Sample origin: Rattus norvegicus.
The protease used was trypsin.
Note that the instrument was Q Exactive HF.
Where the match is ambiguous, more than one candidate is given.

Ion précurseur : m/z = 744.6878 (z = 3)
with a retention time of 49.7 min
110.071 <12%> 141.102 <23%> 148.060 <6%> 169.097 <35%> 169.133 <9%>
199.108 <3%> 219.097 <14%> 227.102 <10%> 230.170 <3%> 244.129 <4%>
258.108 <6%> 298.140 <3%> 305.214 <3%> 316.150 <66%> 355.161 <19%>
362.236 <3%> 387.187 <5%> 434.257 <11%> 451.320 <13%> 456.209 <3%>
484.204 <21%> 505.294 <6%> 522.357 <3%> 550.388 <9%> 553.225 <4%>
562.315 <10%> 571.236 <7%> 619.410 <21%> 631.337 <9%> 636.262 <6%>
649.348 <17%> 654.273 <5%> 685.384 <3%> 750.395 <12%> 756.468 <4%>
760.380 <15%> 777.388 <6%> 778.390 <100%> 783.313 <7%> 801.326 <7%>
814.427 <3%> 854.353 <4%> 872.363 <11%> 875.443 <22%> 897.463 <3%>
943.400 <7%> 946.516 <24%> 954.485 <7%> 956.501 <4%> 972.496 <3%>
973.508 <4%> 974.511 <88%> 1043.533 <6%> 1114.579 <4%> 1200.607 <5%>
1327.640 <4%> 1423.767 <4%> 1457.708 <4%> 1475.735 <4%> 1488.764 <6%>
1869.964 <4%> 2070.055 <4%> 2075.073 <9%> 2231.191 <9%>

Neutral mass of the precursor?
That works out to 2231.042 Da: (m/z − 1.00728) × 3.

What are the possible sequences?
[+304.2071]-EAGSEPVPEQESTEAAPAE
Est. probability: 99%
Lower-ranked matches: nothing close

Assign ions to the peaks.
148.06 y1
219.10 y2
316.15 y3
387.19 y4
434.26 b1
505.29 b2
562.32 b3
649.35 b4
778.39 b5
875.44 b6
974.51 b7
1200.61 b9
1457.71 b11
298.14 y3-H2O
631.34 b4-H2O
760.38 b5-H2O
956.50 b7-H2O
750.40 a5
946.52 a7
141.10 int(AP-CO)
169.10 int(AP)
199.11 int(EP-CO)
227.10 int(EP)
258.11 int(EQ)
355.16 int(PEQ)
484.20 int(PEQE)
571.24 int(PEQES)
305.21 whole tag

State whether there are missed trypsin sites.
None present.

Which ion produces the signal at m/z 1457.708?
The signal at m/z 1457.708 is annotated b11: the first 11 residues (EAGSEPVPEQE), charge 1+.